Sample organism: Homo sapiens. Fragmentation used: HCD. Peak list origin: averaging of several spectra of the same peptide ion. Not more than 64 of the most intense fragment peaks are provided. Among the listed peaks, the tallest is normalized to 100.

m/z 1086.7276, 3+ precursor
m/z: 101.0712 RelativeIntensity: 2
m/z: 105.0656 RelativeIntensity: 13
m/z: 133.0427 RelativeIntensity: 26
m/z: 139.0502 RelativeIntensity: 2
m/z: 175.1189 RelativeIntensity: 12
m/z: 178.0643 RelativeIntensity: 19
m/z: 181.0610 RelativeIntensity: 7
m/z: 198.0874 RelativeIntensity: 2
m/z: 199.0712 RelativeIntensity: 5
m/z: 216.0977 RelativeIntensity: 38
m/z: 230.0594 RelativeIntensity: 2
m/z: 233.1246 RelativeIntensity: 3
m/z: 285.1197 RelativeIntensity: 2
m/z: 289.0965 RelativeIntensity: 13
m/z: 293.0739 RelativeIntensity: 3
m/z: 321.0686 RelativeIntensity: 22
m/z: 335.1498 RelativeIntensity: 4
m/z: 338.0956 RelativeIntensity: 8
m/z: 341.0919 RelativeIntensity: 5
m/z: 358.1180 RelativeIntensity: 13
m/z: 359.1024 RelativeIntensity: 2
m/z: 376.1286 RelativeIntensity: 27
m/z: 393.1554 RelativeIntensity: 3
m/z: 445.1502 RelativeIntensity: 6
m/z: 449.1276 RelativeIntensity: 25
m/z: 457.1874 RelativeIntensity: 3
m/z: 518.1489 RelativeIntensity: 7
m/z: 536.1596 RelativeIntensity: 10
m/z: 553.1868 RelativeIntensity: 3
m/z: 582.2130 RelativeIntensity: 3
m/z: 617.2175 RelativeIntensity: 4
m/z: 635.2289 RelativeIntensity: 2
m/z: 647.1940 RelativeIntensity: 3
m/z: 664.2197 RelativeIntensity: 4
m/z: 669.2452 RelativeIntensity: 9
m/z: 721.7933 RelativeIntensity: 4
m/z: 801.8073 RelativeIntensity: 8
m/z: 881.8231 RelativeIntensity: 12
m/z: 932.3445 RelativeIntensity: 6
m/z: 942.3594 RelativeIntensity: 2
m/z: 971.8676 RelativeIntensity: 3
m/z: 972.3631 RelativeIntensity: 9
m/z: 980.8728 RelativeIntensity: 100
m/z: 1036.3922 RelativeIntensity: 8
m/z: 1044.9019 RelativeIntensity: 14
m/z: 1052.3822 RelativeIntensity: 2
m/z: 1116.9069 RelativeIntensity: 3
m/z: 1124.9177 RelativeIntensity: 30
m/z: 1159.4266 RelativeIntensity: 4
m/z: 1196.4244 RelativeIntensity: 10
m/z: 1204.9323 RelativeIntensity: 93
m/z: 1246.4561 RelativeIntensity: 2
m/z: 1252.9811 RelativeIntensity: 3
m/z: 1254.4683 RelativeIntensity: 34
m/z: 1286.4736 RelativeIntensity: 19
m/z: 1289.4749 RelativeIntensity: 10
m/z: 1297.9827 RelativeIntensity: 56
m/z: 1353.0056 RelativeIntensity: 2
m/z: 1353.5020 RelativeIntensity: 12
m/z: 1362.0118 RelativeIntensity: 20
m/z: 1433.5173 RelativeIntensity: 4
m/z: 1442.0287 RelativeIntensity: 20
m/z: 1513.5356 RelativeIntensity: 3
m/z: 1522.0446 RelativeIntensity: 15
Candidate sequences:
- SQC[Carbamidomethyl]C[Carbamidomethyl]QSVC[Carbamidomethyl]C[Carbamidomethyl]QPTC[Carbamidomethyl]C[Carbamidomethyl]RPSC[Carbamidomethyl]C[Carbamidomethyl]ISSC[Carbamidomethyl]C[Carbamidomethyl]R (0.99)
Molecular formula: C117H196N44O45S10 | Intensity explained: 88% | Bonds covered: 19 of 24 | Source protein: Keratin-associated protein 4-6 (KRTAP4-6, Q9BYQ5)
Peak labels: [(101.0712, "Q immonium"), (133.0427, "C(cam) immonium"), (175.1189, "y(1)"), (198.0874, "b(2)-H2O"), (199.0712, "b(2)-NH3"), (216.0977, "b(2)"), (289.0965, "int(QC[Carbamidomethyl])"), (293.0739, "int(C[Carbamidomethyl]C[Carbamidomethyl]-CO)"), (321.0686, "int(C[Carbamidomethyl]C[Carbamidomethyl])"), (335.1498, "y(2)"), (358.1180, "b(3)-H2O"), (359.1024, "b(3)-NH3"), (376.1286, "b(3)"), (449.1276, "int(QC[Carbamidomethyl]C[Carbamidomethyl])"), (518.1489, "b(4)-H2O"), (536.1596, "b(4)"), (582.2130, "y(4)"), (635.2289, "y(10)-NH3++"), (647.1940, "b(5)-NH3"), (664.2197, "b(5)"), (669.2452, "y(5)"), (721.7933, "y(11)++"), (801.8073, "y(12)++"), (881.8231, "y(13)++"), (932.3445, "y(14)++"), (942.3594, "y(7)"), (971.8676, "y(15)-H2O++"), (972.3631, "y(15)-NH3++"), (980.8728, "y(15)++"), (1036.3922, "y(16)-NH3++"), (1044.9019, "y(16)++"), (1124.9177, "y(17)++"), (1196.4244, "y(18)-NH3++"), (1204.9323, "y(18)++"), (1254.4683, "y(19)++"), (1286.4736, "y(10)"), (1289.4749, "y(20)-NH3++"), (1297.9827, "y(20)++"), (1353.0056, "y(21)-H2O++"), (1353.5020, "y(21)-NH3++"), (1362.0118, "y(21)++"), (1433.5173, "y(22)-NH3++"), (1442.0287, "y(22)++"), (1513.5356, "y(23)-NH3++"), (1522.0446, "y(23)++")]